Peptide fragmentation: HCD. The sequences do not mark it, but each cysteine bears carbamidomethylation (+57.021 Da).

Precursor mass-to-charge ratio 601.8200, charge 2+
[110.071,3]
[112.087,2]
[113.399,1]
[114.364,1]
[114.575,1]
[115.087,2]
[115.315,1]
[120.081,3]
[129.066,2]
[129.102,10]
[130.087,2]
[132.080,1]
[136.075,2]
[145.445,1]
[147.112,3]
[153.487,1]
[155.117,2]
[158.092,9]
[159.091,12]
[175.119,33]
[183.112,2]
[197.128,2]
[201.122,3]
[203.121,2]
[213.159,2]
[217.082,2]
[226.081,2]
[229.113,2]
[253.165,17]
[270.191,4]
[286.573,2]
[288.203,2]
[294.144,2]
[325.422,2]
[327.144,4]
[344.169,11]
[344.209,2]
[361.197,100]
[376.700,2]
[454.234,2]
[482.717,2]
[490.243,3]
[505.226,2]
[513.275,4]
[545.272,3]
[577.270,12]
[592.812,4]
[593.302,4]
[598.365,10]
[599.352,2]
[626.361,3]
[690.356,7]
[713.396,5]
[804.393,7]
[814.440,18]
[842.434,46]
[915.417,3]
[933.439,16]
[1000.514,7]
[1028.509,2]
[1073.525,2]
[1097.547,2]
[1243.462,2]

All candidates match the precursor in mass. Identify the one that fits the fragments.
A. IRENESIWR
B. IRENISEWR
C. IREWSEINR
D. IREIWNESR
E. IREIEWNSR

Option B, IRENISEWR.

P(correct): 0.90
Fragment annotation: {"361.197": "y2", "842.434": "b7", "175.119": "y1", "814.440": "a7", "253.165": "b2-NH3", "933.439": "y7", "577.270": "y4", "159.091": "immonium W", "344.169": "y2-NH3", "598.365": "a5", "158.092": "y1-NH3", "804.393": "y6", "690.356": "y5", "1000.514": "a8", "713.396": "b6", "593.302": "precursor-NH3 2+", "270.191": "b2", "513.275": "b4", "592.812": "precursor-H2O 2+", "626.361": "b5", "915.417": "y7-H2O", "490.243": "y3", "545.272": "y8 2+", "201.122": "int. IS", "1028.509": "b8", "217.082": "int. SE", "183.112": "int. IS-H2O", "112.087": "immonium R-NH3"}